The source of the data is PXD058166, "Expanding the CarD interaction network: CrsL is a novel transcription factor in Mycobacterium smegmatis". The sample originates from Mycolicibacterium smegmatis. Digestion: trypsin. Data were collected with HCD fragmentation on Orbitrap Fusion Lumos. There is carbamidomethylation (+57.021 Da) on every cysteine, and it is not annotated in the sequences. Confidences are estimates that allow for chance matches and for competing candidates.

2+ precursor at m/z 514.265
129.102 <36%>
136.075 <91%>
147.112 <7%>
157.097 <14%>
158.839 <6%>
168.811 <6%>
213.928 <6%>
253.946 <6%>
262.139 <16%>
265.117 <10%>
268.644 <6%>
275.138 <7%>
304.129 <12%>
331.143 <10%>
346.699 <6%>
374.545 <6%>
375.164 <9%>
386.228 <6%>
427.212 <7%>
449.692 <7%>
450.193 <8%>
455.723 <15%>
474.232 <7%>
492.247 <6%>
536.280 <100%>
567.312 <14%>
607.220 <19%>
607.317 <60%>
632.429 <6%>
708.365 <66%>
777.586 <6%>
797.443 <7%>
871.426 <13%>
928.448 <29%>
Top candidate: VGYTAPTYR
Confidence: firm, 99%
PTMs: none
Theoretical neutral mass: 1026.5134 Da
Intensity explained: 73%
Bonds covered: 5 of 8
From protein: Transmembrane protein (MSMEG_4264, A0R053)
Organism: Mycolicibacterium smegmatis
Order not fixed by the main ion series: P6-R9
Marked peaks: a2 at 129.102, immonium Y at 136.075, b2 at 157.097, int(YT) at 265.117, y4²⁺ at 268.644, y7-H2O²⁺ at 427.212, y8-H2O²⁺ at 455.723, b5-H2O at 474.232, b5 at 492.247, y4 at 536.280, y5 at 607.317, y6 at 708.365, y7 at 871.426, y8 at 928.448